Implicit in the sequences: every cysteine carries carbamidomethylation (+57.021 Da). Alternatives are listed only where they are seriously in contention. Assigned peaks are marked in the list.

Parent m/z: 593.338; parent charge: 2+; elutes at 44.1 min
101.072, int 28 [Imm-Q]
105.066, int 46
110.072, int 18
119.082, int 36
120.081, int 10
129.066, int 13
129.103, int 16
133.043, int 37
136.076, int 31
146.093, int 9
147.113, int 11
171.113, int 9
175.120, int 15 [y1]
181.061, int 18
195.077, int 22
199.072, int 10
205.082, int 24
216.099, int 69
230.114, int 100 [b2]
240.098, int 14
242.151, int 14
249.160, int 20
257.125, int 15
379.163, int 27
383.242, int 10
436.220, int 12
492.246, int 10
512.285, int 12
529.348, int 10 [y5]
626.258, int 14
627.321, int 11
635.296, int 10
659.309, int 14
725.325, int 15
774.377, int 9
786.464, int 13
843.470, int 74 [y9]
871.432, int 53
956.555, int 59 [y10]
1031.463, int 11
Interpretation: TQIGGAEALVAR
Certainty: 0.70
Other contenders: none found
Observed mass: 1184.661 Da

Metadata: The enzyme used for digestion was trypsin. Instrument: Q Exactive; fragmentation: HCD.